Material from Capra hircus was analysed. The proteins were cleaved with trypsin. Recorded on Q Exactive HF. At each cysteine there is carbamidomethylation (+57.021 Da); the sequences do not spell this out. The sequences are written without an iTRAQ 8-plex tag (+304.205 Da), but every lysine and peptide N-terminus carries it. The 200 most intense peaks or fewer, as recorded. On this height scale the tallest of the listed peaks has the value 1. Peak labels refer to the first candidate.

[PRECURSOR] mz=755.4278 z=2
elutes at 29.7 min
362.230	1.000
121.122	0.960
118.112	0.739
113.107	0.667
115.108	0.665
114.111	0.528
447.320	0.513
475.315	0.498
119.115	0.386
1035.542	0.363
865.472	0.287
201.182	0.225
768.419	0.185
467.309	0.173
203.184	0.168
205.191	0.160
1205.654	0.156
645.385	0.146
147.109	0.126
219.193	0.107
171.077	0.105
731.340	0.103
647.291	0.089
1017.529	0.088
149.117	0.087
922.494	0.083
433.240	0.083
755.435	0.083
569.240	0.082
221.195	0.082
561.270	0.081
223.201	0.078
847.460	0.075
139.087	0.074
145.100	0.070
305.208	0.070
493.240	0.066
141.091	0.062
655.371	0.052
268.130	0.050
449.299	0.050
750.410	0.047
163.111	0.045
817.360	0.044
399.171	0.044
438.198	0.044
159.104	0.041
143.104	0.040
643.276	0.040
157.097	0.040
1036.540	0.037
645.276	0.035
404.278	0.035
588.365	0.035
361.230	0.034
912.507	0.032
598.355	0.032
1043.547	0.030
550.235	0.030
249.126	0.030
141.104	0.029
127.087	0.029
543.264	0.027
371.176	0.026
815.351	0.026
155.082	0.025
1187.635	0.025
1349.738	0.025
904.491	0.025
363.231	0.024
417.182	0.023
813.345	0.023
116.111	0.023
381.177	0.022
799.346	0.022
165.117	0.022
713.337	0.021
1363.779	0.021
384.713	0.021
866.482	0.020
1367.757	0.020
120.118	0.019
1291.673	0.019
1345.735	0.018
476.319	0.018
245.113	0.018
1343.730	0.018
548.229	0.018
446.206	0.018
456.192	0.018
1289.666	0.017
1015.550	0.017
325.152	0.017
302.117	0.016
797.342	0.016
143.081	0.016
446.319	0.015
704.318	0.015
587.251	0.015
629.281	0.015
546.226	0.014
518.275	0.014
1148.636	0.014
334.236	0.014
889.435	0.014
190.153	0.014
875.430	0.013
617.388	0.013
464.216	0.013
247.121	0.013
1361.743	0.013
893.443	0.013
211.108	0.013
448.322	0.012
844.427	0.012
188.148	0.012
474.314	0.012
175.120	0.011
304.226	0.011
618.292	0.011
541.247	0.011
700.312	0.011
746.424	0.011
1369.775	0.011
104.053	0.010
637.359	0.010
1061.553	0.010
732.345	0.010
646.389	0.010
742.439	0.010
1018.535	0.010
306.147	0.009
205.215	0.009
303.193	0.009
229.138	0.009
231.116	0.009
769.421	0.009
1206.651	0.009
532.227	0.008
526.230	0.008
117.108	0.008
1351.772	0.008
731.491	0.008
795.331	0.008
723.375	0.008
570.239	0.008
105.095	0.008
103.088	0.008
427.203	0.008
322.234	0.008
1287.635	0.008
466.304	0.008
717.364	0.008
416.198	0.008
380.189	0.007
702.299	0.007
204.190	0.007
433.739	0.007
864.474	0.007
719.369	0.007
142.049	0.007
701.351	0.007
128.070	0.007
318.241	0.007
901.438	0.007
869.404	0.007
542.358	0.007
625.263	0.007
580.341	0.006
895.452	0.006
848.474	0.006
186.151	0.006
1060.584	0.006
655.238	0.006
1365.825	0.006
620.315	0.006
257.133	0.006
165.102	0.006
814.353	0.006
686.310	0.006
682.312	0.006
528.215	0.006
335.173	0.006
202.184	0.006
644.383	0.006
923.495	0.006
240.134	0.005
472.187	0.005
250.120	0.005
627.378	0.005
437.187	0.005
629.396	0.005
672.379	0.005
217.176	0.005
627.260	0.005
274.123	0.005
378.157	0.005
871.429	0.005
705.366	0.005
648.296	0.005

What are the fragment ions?
598.355 -> y2 +M[Oxidation]K, 655.371 -> y3 +G, 768.419 -> y4 +P[Oxidation], 384.713 -> y4^2+, 865.472 -> y5 +P, 433.240 -> y5^2+, 922.494 -> y6 +G, 1035.542 -> y7 +P[Oxidation], 518.275 -> y7^2+, 362.230 -> b1 +G, 475.315 -> b2 +L, 588.365 -> b3 +P[Oxidation], 645.385 -> b4 +G, 742.439 -> b5 +P, 912.507 -> b7 +P[Oxidation]G, 580.341 -> y2-H2O, 637.359 -> y3-H2O, 750.410 -> y4-H2O, 627.378 -> b4-H2O, 334.236 -> a1, 447.320 -> a2, 617.388 -> a4, 746.424 -> p-H2O^2+, 127.087 -> GP-CO internal, 143.081 -> P[Oxidation]G-CO internal, 155.082 -> GP internal, 171.077 -> P[Oxidation]G internal, 211.108 -> PP[Oxidation] internal, 268.130 -> P[Oxidation]GP internal, 325.152 -> GPP[Oxidation]G internal, 381.177 -> P[Oxidation]GPP[Oxidation] internal, 438.198 -> P[Oxidation]GPP[Oxidation]G internal, 104.053 -> M immonium, 113.107 -> reporter, 114.111 -> reporter, 115.108 -> reporter, 116.111 -> reporter, 117.108 -> reporter, 118.112 -> reporter, 119.115 -> reporter, 120.118 -> reporter, 121.122 -> reporter, 363.231 -> b1 iso1, 433.739 -> y5^2+ iso1, 448.322 -> a2 iso1, 476.319 -> b2 iso1, 646.389 -> b4 iso1, 769.421 -> y4 iso1, 866.482 -> y5 iso1, 923.495 -> y6 iso1, 1036.540 -> y7 iso1

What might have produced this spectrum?
GLP[Oxidation]GPP[Oxidation]GM[Oxidation]K
Estimated confidence: very likely